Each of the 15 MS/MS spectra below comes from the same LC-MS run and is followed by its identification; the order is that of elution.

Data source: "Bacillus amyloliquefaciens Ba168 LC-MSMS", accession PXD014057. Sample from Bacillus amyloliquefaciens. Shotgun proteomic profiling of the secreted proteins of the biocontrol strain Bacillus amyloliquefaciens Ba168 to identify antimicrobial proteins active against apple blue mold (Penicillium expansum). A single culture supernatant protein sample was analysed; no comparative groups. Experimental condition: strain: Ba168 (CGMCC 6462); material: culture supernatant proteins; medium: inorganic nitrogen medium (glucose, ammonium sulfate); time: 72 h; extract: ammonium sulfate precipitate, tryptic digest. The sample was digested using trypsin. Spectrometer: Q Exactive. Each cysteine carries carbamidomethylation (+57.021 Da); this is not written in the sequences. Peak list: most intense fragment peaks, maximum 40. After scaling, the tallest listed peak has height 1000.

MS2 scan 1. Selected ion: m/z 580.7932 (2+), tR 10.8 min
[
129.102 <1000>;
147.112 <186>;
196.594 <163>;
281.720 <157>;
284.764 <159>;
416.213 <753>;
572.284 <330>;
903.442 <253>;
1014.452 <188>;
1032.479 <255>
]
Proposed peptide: KETEEKPGDK
How sure: probable, 90%
Elemental formula: C48H81N13O20; Monoisotopic mass: 1159.5721 Da; Error: -0.2 ppm; Matched intensity: 81%; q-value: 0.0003; Neutral mass: 1159.572 Da
Marked peaks: y1 (147.112) | y4 (416.213) | y8 (903.442) | y9 (1032.479) | y1-H2O (129.102) | parent-NH3²⁺ (572.284)

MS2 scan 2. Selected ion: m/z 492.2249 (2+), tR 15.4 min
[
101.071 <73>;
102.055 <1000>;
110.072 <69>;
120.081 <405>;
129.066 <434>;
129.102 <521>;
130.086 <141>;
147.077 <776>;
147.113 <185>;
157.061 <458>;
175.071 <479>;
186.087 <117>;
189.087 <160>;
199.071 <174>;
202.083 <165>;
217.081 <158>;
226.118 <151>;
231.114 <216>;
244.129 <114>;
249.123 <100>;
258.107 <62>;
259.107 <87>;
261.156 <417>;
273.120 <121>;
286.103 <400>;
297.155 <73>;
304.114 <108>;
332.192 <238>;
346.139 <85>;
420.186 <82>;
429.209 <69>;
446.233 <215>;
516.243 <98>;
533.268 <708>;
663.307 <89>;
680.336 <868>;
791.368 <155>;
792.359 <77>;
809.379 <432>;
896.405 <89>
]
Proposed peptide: SSEFSNANK
How sure: secure, 99%
Elemental formula: C40H62N12O17; Monoisotopic mass: 982.4356 Da; Error: -0.3 ppm; Matched intensity: 87%; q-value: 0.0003; Neutral mass: 982.435 Da
Marked peaks: y1 (147.113) | y2 (261.156) | y3 (332.192) | y4 (446.233) | y5 (533.268) | y6 (680.336) | y7 (809.379) | y8 (896.405) | b2 (175.071) | b3 (304.114) | y1-H2O (129.102) | y1-NH3 (130.086) | y2-NH3 (244.129) | y4-NH3 (429.209) | y5-NH3 (516.243) | y6-NH3 (663.307) | y7-H2O (791.368) | y7-NH3 (792.359) | b2-H2O (157.061) | b3-H2O (286.103) | a2 (147.077) | internal NA (186.087) | internal SE-CO (189.087) | internal SE-H2O (199.071) | internal SN (202.083) | internal SE (217.081) | internal SNA (273.120) | internal FSNA (420.186) | immonium E (102.055) | immonium F (120.081)

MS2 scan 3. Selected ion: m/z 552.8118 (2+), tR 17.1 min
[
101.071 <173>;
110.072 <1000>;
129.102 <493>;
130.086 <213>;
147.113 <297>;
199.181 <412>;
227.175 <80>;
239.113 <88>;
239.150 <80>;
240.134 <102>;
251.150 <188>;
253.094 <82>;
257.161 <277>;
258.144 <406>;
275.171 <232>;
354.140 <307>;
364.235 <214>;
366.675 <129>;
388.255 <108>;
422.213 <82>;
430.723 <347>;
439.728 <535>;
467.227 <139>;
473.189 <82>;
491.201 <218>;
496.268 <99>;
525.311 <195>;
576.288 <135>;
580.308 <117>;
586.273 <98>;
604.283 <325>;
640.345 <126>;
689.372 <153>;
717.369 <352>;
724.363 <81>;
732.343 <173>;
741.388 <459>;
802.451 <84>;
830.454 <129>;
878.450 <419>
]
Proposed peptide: LLHTDHIQK
How sure: secure, 99%
Elemental formula: C49H81N15O14; Monoisotopic mass: 1103.6087 Da; Error: +0.3 ppm; Matched intensity: 86%; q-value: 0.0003; Neutral mass: 1103.609 Da
Marked peaks: y1 (147.113) | y2 (275.171) | y3 (388.255) | y4 (525.311) | y5 (640.345) | y6 (741.388) | y7 (878.450) | y7²⁺ (439.728) | y8²⁺ (496.268) | b2 (227.175) | b3 (364.235) | b5 (580.308) | b6 (717.369) | b7 (830.454) | y1-H2O (129.102) | y1-NH3 (130.086) | y2-H2O (257.161) | y2-NH3 (258.144) | y6-NH3 (724.363) | y7-H2O²⁺ (430.723) | a2 (199.181) | a6 (689.372) | internal HT (239.113) | internal LH (251.150) | internal DH (253.094) | internal HTD (354.140) | internal LHTD (467.227) | internal HTDH (491.201) | immonium Q (101.071) | immonium H (110.072)

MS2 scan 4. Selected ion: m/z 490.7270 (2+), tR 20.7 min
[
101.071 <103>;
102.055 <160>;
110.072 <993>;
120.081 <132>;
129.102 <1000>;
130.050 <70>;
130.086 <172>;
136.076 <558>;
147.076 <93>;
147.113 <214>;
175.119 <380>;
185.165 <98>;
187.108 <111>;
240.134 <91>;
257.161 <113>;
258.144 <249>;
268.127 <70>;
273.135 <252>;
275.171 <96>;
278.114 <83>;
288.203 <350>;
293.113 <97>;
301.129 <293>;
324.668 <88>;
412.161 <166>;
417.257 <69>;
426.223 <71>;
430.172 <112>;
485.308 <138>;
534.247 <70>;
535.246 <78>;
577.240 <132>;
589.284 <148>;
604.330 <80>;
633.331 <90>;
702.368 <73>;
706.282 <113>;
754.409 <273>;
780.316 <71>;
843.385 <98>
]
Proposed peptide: HYEFEQK
How sure: secure, 99%
Elemental formula: C45H61N11O14; Monoisotopic mass: 979.4399 Da; Error: -0.5 ppm; Matched intensity: 66%; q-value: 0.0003; Neutral mass: 979.439 Da
Marked peaks: y1 (147.113) | y2 (275.171) | y6 (843.385) | b2 (301.129) | b3 (430.172) | b4 (577.240) | b5 (706.282) | y1-H2O (129.102) | y1-NH3 (130.086) | y2-H2O (257.161) | y2-NH3 (258.144) | b3-H2O (412.161) | a2 (273.135) | internal YE (293.113) | immonium Q (101.071) | immonium E (102.055) | immonium H (110.072) | immonium F (120.081) | immonium Y (136.076)

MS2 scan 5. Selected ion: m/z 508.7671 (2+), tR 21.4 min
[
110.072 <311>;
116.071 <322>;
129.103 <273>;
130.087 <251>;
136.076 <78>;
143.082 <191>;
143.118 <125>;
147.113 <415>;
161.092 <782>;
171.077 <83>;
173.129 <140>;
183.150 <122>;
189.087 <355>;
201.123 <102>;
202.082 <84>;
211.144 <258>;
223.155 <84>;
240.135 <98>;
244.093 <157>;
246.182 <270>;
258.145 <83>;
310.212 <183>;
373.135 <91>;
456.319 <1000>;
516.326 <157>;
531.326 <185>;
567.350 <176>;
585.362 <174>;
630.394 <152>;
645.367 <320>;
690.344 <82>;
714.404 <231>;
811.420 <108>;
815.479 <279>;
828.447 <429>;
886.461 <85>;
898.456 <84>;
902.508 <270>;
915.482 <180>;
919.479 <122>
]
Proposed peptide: TSNEEPLVK
How sure: secure, 99%
Elemental formula: C43H73N11O17; Monoisotopic mass: 1015.5186 Da; Error: +1.0 ppm; Matched intensity: 64%; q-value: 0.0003; Neutral mass: 1015.520 Da
Marked peaks: y1 (147.113) | y2 (246.182) | y4 (456.319) | y5 (585.362) | y6 (714.404) | y7 (828.447) | y8 (915.482) | b2 (189.087) | y1-H2O (129.103) | y1-NH3 (130.087) | y5-H2O (567.350) | y7-NH3 (811.420) | y8-NH3 (898.456) | b2-H2O (171.077) | a2 (161.092) | internal PL-CO (183.150) | internal SN (202.082) | internal PL (211.144) | internal NE (244.093) | internal PLV (310.212) | internal NEE (373.135)

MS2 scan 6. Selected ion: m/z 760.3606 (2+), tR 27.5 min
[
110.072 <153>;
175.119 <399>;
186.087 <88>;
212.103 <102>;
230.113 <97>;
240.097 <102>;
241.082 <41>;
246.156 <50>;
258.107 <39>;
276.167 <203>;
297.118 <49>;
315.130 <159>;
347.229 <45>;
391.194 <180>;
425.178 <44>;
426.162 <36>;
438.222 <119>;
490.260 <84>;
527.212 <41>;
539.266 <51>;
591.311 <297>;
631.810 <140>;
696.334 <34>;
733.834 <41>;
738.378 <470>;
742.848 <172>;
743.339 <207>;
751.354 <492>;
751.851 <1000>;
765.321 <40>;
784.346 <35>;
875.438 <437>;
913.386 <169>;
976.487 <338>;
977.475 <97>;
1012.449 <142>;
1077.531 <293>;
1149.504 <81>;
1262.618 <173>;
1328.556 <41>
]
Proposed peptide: QEGQTTHFTVTDR
How sure: secure, 99%
Elemental formula: C63H98N20O24; Monoisotopic mass: 1518.7063 Da; Error: +0.2 ppm; Matched intensity: 82%; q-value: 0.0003; Neutral mass: 1518.707 Da
Marked peaks: y1 (175.119) | y3 (391.194) | y4 (490.260) | y5 (591.311) | y6 (738.378) | y7 (875.438) | y7²⁺ (438.222) | y8 (976.487) | y9 (1077.531) | y9²⁺ (539.266) | y11 (1262.618) | y11²⁺ (631.810) | y12²⁺ (696.334) | b2 (258.107) | b3 (315.130) | b2-H2O (240.097) | b2-NH3 (241.082) | b3-H2O (297.118) | b4-H2O (425.178) | b4-NH3 (426.162) | b5-NH3 (527.212) | b7-NH3 (765.321) | b9-H2O (1012.449) | a2 (230.113) | parent-H2O²⁺ (751.354) | parent-NH3²⁺ (751.851) | internal GQ (186.087) | immonium H (110.072)

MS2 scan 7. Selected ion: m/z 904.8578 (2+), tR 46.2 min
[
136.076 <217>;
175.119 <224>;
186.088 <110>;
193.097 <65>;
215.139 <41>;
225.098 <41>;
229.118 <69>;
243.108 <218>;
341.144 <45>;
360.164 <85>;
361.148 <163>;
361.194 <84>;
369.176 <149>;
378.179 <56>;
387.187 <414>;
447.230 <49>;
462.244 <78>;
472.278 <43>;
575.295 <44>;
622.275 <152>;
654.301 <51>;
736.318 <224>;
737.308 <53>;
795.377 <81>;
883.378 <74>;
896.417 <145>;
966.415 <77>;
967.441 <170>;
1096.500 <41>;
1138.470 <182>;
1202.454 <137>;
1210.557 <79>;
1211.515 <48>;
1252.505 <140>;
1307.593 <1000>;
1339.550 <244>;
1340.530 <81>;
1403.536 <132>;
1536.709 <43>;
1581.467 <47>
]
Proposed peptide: ANGYSNGDM(ox)FNCTWR
How sure: secure, 99%
Elemental formula: C75H105N23O26S2; Monoisotopic mass: 1807.7043 Da; Error: -1.8 ppm; Matched intensity: 42%; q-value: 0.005; Neutral mass: 1807.701 Da
Marked peaks: y1 (175.119) | y2 (361.194) | y3 (462.244) | y4 (622.275) | y5 (736.318) | y6 (883.378) | y9 (1202.454) | y11 (1403.536) | b2 (186.088) | b3 (243.108) | y9-CH4SO (1138.470) | y10-CH4SO (1252.505) | y11-CH4SO (1339.550) | b3-H2O (225.098) | immonium Y (136.076)

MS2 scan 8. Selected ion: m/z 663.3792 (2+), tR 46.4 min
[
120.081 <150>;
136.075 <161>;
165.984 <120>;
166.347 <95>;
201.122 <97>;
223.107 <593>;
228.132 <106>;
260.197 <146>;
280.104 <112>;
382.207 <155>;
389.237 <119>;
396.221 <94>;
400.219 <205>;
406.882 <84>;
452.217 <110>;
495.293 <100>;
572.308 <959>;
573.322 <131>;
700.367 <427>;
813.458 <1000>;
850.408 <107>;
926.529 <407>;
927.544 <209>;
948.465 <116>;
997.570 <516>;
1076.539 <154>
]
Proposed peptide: AGVTAIIQPGGSVR
How sure: probable, 90%
Elemental formula: C57H100N18O18; Monoisotopic mass: 1324.7463 Da; Error: -1.8 ppm; Matched intensity: 63%; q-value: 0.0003; Neutral mass: 1324.744 Da
Marked peaks: y6 (572.308) | y7 (700.367) | y8 (813.458) | y9 (926.529) | y10 (997.570) | b3 (228.132) | b5 (400.219) | b5-H2O (382.207) | b6-H2O (495.293) | internal VT (201.122) | internal IQPG (396.221)

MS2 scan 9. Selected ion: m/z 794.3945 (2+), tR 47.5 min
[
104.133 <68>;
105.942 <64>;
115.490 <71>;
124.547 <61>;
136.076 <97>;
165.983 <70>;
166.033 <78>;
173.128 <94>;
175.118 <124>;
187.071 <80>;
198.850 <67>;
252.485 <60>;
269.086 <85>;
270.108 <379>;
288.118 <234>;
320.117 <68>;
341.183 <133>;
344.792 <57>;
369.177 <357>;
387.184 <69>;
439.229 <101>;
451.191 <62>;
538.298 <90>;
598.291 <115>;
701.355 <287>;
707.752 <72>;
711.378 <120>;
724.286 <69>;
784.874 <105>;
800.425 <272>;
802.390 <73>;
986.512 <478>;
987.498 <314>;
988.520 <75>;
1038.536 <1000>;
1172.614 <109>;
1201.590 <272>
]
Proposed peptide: GETVYPMVIAQDHK
How sure: probable, 90%
Elemental formula: C70H110N18O22S; Monoisotopic mass: 1586.7763 Da; Error: -1.2 ppm; Matched intensity: 51%; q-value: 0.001; Neutral mass: 1586.774 Da
Marked peaks: y5 (598.291) | y6 (711.378) | y9 (1038.536) | y10 (1201.590) | y12²⁺ (701.355) | b2 (187.071) | b3 (288.118) | b4 (387.184) | b3-H2O (270.108) | b4-H2O (369.177) | immonium Y (136.076)

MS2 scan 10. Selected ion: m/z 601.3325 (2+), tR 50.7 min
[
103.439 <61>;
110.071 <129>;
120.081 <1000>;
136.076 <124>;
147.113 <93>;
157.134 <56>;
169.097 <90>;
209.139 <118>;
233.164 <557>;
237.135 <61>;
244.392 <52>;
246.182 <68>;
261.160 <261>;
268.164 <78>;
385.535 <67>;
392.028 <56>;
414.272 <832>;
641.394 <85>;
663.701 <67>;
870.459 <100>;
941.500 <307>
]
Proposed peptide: LFADNGGIPAVK
How sure: secure, 99%
Elemental formula: C55H88N14O16; Monoisotopic mass: 1200.6503 Da; Error: +0.1 ppm; Matched intensity: 81%; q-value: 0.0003; Neutral mass: 1200.650 Da
Marked peaks: y1 (147.113) | y2 (246.182) | y4 (414.272) | y7 (641.394) | y9 (870.459) | y10 (941.500) | b2 (261.160) | a2 (233.164) | internal PA (169.097) | internal GIP (268.164) | immonium F (120.081)

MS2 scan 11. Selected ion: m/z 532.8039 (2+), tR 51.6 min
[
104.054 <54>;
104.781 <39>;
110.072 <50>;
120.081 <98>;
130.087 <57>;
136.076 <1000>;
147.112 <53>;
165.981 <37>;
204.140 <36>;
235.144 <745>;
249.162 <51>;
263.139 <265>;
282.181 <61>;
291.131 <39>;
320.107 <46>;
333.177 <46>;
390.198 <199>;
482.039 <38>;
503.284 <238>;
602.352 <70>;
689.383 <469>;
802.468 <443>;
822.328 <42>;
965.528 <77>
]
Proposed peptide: VYISVLGGEK
How sure: secure, 99%
Elemental formula: C49H81N11O15; Monoisotopic mass: 1063.5914 Da; Error: +1.8 ppm; Matched intensity: 86%; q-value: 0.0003; Neutral mass: 1063.593 Da
Marked peaks: y1 (147.112) | y3 (333.177) | y4 (390.198) | y5 (503.284) | y6 (602.352) | y7 (689.383) | y8 (802.468) | y9 (965.528) | b2 (263.139) | y1-NH3 (130.087) | a2 (235.144) | immonium Y (136.076)

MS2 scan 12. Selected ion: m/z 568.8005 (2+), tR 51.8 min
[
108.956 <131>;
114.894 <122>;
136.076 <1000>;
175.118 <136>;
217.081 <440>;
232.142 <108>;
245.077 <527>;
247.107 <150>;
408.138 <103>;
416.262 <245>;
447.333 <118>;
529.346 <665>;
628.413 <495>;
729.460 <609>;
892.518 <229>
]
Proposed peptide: DEYTVIAIGR
How sure: secure, 99%
Elemental formula: C50H81N13O17; Monoisotopic mass: 1135.5873 Da; Error: -0.8 ppm; Matched intensity: 90%; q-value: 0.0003; Neutral mass: 1135.586 Da
Marked peaks: y1 (175.118) | y2 (232.142) | y4 (416.262) | y5 (529.346) | y6 (628.413) | y7 (729.460) | y8 (892.518) | b2 (245.077) | b3 (408.138) | a2 (217.081) | immonium Y (136.076)

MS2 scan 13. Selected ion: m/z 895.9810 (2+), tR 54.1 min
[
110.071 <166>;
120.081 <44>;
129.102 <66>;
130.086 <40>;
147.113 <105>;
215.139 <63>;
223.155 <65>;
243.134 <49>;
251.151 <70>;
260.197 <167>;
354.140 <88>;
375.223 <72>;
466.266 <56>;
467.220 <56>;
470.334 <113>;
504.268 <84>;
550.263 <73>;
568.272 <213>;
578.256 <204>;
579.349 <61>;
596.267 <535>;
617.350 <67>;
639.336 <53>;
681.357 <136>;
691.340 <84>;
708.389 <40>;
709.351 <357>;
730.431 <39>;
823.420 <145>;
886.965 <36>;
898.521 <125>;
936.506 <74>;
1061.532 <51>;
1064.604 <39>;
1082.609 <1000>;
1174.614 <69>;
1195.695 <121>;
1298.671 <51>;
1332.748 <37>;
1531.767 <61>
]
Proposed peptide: EISEHIPSPALIEDIK
How sure: secure, 99%
Elemental formula: C80H131N19O27; Monoisotopic mass: 1789.9462 Da; Error: +0.7 ppm; Matched intensity: 88%; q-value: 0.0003; Neutral mass: 1789.947 Da
Marked peaks: y1 (147.113) | y2 (260.197) | y3 (375.223) | y4 (504.268) | y5 (617.350) | y6 (730.431) | y8 (898.521) | y10 (1082.609) | y11 (1195.695) | y12 (1332.748) | b2 (243.134) | b5 (596.267) | b6 (709.351) | b10 (1061.532) | b11 (1174.614) | b14 (1531.767) | y1-H2O (129.102) | y1-NH3 (130.086) | y10-H2O (1064.604) | b5-H2O (578.256) | b6-H2O (691.340) | a2 (215.139) | a5 (568.272) | a6 (681.357) | parent-H2O²⁺ (886.965) | internal HI-CO (223.155) | internal HI (251.151) | internal SEH (354.140) | internal PSPAL (466.266) | internal PSPALI (579.349) | internal PALIED (639.336) | immonium H (110.071)

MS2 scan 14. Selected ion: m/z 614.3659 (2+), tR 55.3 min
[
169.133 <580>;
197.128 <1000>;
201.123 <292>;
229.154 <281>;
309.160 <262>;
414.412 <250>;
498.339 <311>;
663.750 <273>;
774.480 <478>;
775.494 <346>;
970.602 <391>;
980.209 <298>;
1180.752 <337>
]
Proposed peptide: WAPVIYPIIR
How sure: probable, 90%
Elemental formula: C62H94N14O12; Monoisotopic mass: 1226.7176 Da; Error: -0.3 ppm; Matched intensity: 23%; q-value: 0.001; Neutral mass: 1226.717 Da
Marked peaks: y4 (498.339) | y6 (774.480) | y8 (970.602)

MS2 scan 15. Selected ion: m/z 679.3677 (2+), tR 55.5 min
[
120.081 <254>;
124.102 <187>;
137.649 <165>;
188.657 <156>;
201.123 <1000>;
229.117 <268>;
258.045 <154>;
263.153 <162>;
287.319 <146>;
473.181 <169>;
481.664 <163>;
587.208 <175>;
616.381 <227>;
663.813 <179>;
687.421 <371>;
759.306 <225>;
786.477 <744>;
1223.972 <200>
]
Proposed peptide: DIEDVVATILNR
How sure: probable, 90%
Elemental formula: C58H100N16O21; Monoisotopic mass: 1356.7249 Da; Error: -3.0 ppm; Matched intensity: 56%; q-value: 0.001; Neutral mass: 1356.721 Da
Marked peaks: y5 (616.381) | y6 (687.421) | y7 (786.477) | b2 (229.117) | b4 (473.181) | a2 (201.123)